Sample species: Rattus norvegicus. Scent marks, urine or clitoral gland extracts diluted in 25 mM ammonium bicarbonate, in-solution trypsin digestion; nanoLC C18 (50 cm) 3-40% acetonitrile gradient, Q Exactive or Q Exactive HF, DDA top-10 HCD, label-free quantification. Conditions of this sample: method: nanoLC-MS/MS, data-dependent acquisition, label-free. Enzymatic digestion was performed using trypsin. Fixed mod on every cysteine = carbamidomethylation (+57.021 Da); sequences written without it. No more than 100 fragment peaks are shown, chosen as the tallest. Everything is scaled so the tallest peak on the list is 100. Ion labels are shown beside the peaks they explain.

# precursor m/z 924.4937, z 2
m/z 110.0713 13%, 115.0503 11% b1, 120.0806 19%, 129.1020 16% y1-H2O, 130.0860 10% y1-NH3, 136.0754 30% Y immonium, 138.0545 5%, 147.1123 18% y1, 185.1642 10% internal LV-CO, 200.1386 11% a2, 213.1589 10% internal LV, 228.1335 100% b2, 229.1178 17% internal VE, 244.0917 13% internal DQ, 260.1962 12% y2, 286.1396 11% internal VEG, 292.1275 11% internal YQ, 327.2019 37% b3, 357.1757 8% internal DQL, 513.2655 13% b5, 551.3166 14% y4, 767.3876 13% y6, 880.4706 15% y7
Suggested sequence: [Carbamyl]-ALVEGVDQLLTDYQIK, probable
Chemical formula: C82H134N20O28
Calculated monoisotopic mass: 1846.9676 Da
Precursor mass error: +2.8 ppm
Share of listed intensity explained: 91%
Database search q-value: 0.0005
Residues whose order the peaks leave open: E4-G5, V6-L9, T11-D12, Y13-Q14